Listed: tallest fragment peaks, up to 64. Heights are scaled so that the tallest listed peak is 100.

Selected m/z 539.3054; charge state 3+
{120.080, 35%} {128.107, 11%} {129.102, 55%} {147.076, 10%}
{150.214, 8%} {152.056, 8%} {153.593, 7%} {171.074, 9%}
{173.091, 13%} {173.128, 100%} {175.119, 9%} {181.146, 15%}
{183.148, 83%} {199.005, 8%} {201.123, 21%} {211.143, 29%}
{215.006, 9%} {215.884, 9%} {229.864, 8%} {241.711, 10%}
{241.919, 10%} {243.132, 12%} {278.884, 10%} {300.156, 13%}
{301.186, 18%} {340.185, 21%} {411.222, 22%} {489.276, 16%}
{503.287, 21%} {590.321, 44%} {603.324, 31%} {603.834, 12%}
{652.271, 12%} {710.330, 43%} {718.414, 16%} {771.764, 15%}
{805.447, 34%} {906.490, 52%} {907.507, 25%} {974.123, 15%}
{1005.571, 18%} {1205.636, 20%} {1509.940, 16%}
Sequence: TVPIEAVTSKTSNIR (high)
Modifications: none
Error: +0.2 ppm
Backbone bonds with an ion: 9 of 14
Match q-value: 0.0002
Protein match: Src substrate cortactin (Cttn, Q60598)
Neutral mass: 1614.894 Da
Matched peaks: 175.119 [y1] | 489.276 [y4] | 590.321 [y5] | 718.414 [y6] | 805.447 [y7] | 906.490 [y8] | 1005.571 [y9] | 503.287 [y9²⁺] | 1205.636 [y11] | 603.324 [y11²⁺] | 201.123 [b2] | 173.128 [a2] | 183.148 [internal-PI-CO] | 211.143 [internal-PI] | 243.132 [internal-IE] | 300.156 [internal-EAV] | 340.185 [internal-PIE] | 411.222 [internal-PIEA]

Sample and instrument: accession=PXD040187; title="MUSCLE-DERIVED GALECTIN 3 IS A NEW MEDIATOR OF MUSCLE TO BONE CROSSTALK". Source species: Mus musculus. Digestion was done with trypsin. Analysis was carried out on Q Exactive.